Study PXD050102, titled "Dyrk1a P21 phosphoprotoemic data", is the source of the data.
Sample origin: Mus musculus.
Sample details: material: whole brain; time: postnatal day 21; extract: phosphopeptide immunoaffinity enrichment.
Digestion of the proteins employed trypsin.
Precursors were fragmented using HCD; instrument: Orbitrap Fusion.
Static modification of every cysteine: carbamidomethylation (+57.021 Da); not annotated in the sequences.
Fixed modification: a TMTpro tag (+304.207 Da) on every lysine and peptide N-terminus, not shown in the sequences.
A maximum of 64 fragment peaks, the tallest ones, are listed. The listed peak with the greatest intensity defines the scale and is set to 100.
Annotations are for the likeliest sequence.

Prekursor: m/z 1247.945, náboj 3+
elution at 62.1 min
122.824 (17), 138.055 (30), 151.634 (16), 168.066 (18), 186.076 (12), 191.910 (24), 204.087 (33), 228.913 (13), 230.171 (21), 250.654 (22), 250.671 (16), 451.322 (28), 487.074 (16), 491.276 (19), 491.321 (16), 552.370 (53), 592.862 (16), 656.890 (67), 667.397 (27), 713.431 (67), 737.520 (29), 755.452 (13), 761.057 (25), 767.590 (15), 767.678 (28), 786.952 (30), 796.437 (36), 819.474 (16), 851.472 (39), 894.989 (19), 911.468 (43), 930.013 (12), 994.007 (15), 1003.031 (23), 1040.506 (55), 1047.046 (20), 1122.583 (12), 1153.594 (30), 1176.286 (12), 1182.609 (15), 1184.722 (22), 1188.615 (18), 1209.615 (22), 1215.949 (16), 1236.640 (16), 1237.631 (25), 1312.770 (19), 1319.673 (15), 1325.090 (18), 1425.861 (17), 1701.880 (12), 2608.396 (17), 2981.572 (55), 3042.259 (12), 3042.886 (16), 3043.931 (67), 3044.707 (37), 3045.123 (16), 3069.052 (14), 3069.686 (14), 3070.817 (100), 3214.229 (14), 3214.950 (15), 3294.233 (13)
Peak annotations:
451.322 → y1 +K
552.370 → y2 +T
667.397 → y3 +D
796.437 → y4 +E
911.468 → y5 +D
1040.506 → y6 +E
1153.594 → y7 +I
737.520 → b1 +K
1184.722 → b6
592.862 → b6++
1312.770 → b7 +Q
656.890 → b7++
1425.861 → b8 +L
713.431 → b8++
786.952 → b9++ +M(ox)
851.472 → b10++ +E
894.989 → b11++ +S
1003.031 → b13++ +SE
1236.640 → y8-H3PO4
Putative peptide: KSSSSVQLM(ox)ESSESTNTT(ph)IEDEDTK
ID confidence: 70%
Next best: KSSSSVQLM(ox)ESSES(ph)TNTTIEDEDTK (confidence 10%); KSSSSVQLM(ox)ESSESTNT(ph)TIEDEDTK (confidence 10%); KSSSSVQLM(ox)ESSEST(ph)NTTIEDEDTK (confidence 5%)
The doubt is over which residue is modified.
Neutral mass: 3740.813 Da